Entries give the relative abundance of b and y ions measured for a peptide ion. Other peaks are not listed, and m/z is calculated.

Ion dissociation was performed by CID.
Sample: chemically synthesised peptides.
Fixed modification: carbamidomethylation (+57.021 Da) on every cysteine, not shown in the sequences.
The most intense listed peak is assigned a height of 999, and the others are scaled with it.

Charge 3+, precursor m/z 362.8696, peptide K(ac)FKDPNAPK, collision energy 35
147.113 140 y1
244.166 400 y2
263.653 999 y5^2+
281.155 719 b4^2+
315.203 749 y3
318.181 170 b2
321.166 80 y6^2+
329.682 220 b5^2+
385.214 579 y7^2+
386.703 360 b6^2+
422.222 290 b7^2+
429.246 290 y4
446.276 70 b3
458.748 569 y8^2+
470.748 110 b8^2+
526.298 380 y5
561.303 789 b4
641.325 80 y6
658.356 90 b5
772.399 20 b6
843.436 90 b7

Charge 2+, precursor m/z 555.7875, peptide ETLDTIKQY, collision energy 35
182.081 420 y1
231.098 70 b2
310.140 340 y2
326.687 30 y5^2+
344.182 30 b3
384.200 10 y6^2+
401.221 30 b7^2+
438.235 999 y3
440.742 80 y7^2+
459.209 80 b4
465.251 380 b8^2+
491.266 50 y8^2+
560.256 10 b5
652.366 300 y5
673.340 230 b6
767.393 340 y6
801.435 240 b7
880.477 210 y7
929.494 410 b8
981.525 10 y8

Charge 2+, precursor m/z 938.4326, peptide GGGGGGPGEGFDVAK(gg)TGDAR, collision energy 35
343.136 20 b6
361.183 30 y3
418.204 130 y4
497.210 10 b8
519.252 539 y5
626.253 120 b9
683.274 30 b10
690.331 10 y12^2+
718.842 20 y13^2+
758.345 110 b17^2+
761.390 579 y6
767.368 899 y14^2+
795.879 350 y15^2+
815.858 50 b18^2+
824.390 200 y16^2+
830.343 80 b11
832.427 849 y7
852.900 180 y17^2+
881.411 589 y18^2+
909.922 110 y19^2+
931.496 190 y8
945.370 50 b12
1044.438 150 b13
1046.522 490 y9
1115.475 110 b14
1193.591 210 y10
1250.612 999 y11
1357.613 450 b15
1379.655 120 y12
1436.676 70 y13
1458.661 150 b16
1515.682 30 b17
1533.729 120 y14
1590.751 20 y15
1630.709 360 b18
1701.746 70 b19

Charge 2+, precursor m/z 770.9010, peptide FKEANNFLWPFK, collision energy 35
276.171 20 b2
294.181 60 y2
391.234 999 y3
405.213 20 b3
426.206 20 b7^2+
476.250 10 b4
482.748 20 b8^2+
568.798 10 y9^2+
575.788 20 b9^2+
577.313 559 y4
590.293 80 b5
624.314 30 b10^2+
633.319 10 y10^2+
690.397 140 y5
697.367 190 y11^2+
704.336 90 b6
837.466 140 y6
851.405 80 b7
951.509 180 y7
964.489 310 b8
1136.589 10 y9
1150.568 959 b9
1247.621 30 b10
1393.726 20 y11
1394.689 60 b11

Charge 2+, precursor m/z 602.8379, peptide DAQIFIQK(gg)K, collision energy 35
187.071 30 b2
315.130 330 b3
315.700 40 y4^2+
389.251 140 y2
428.214 240 b4
509.806 150 y7^2+
517.309 300 y3
529.785 30 b8^2+
545.324 260 y8^2+
575.282 180 b5
630.393 420 y4
688.366 160 b6
777.462 999 y5
816.425 30 b7
890.546 370 y6
1058.563 80 b8

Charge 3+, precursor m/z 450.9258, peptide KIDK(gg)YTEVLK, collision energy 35
147.113 50 y1
242.186 60 b2
260.197 60 y2
295.181 140 y5^2+
300.179 130 b4^2+
357.213 200 b3
359.265 210 y3
376.713 90 y6^2+
381.711 230 b5^2+
432.235 999 b6^2+
488.308 380 y4
496.756 60 b7^2+
497.782 270 y7^2+
546.290 100 b8^2+
555.295 70 y8^2+
589.356 519 y5
599.351 60 b4
602.832 210 b9^2+
611.838 80 y9^2+
752.419 140 y6
762.414 60 b5

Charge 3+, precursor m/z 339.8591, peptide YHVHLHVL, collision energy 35
132.102 210 y1
231.170 110 y2
269.132 160 b4^2+
301.130 370 b2
309.690 30 y5^2+
325.674 50 b5^2+
359.224 260 y6^2+
368.229 30 y3
394.204 769 b6^2+
400.198 30 b3
427.753 719 y7^2+
443.738 999 b7^2+
481.313 90 y4
537.257 20 b4
618.372 20 y5
650.341 30 b5

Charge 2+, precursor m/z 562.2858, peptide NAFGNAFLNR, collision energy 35
175.119 40 y1
186.087 80 b2
289.162 110 y2
310.679 280 y5^2+
333.156 290 b3
390.177 60 b4
396.212 30 y7^2+
402.246 190 y3
469.746 490 y8^2+
504.220 70 b5
505.264 999 y9^2+
549.314 260 y4
575.257 50 b6
620.352 130 y5
722.326 30 b7
734.394 100 y6
791.416 599 y7
835.410 30 b8
938.484 450 y8
949.453 30 b9
1009.521 40 y9